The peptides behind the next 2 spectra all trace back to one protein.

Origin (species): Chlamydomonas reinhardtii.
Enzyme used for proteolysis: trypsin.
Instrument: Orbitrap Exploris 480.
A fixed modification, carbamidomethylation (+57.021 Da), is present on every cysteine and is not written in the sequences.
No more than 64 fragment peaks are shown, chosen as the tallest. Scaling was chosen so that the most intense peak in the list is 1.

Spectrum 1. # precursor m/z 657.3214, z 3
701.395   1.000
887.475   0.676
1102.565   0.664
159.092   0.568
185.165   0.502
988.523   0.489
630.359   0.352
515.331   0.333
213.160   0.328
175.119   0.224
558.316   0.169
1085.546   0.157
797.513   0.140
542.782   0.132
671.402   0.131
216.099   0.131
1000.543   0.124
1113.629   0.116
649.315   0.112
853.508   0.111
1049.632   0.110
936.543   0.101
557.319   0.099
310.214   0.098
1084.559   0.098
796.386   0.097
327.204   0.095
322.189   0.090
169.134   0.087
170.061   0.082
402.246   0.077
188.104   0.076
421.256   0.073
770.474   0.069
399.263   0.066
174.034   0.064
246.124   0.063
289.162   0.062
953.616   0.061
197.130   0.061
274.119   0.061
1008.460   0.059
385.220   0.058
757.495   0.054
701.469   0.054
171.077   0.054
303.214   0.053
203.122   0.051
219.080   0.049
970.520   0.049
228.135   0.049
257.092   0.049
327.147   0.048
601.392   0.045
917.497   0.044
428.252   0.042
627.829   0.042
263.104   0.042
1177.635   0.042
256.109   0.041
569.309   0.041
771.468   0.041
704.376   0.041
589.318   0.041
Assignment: WSASMMVLM[+15.9949]M[+15.9949]VLHVFR
Probability: 98%
Assignments: [(159.092, "immonium W"), (175.119, "y1"), (246.124, "a2"), (256.109, "b2-H2O"), (274.119, "b2"), (322.189, "y2"), (327.147, "b3-H2O"), (421.256, "y3"), (557.319, "y9-CH4SO^2+"), (558.316, "y4"), (589.318, "y9^2+"), (671.402, "y5"), (704.376, "y11^2+"), (770.474, "y6"), (853.508, "y7-CH4SO"), (917.497, "y7"), (1000.543, "y8-CH4SO"), (1113.629, "y9-CH4SO"), (1177.635, "y9")]
Looks chimeric with: VLNTWADIINR/2 at m/z 657.86, with b2 213.160, y2 289.162, b3 327.204, y3 402.246, b4 428.252, y4 515.331, y5 630.359, y6 701.395, y7 887.475, y8 988.523, y9 1102.565

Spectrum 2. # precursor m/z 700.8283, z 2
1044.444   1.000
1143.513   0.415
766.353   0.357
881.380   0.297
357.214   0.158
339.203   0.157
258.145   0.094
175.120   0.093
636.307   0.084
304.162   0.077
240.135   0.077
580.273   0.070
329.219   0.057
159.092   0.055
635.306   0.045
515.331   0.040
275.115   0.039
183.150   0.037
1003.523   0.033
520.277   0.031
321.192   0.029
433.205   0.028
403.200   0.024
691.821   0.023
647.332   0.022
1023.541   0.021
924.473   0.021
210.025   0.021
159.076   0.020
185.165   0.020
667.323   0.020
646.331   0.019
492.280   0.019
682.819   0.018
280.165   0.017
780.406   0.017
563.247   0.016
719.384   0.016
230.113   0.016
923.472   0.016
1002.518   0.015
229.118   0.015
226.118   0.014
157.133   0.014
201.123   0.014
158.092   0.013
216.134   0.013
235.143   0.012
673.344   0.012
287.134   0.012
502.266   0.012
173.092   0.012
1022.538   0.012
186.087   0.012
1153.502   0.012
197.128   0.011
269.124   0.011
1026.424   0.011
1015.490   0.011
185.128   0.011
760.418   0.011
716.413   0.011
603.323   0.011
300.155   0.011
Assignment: [+42.0106]-SKVYDWFEER
Probability: 99%
Assignments: [(158.092, "y1-NH3"), (159.092, "immonium W"), (175.120, "y1"), (240.135, "b2-H2O"), (258.145, "b2"), (287.134, "y2-NH3"), (304.162, "y2"), (329.219, "a3"), (339.203, "b3-H2O"), (357.214, "b3"), (433.205, "y3"), (492.280, "a4"), (502.266, "b4-H2O"), (520.277, "b4"), (563.247, "y4-NH3"), (580.273, "y4"), (635.306, "b5"), (636.307, "y9^2+"), (691.821, "parent-H2O^2+"), (766.353, "y5"), (881.380, "y6"), (1026.424, "y7-H2O"), (1044.444, "y7"), (1143.513, "y8")]

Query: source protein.
Cytochrome b6 (petB, Q00471).

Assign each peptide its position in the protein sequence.
SKVYDWFEER (2-11), WSASMMVLMMVLHVFR (88-103).

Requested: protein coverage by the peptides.
Of 215 residues, they cover 26 (12%).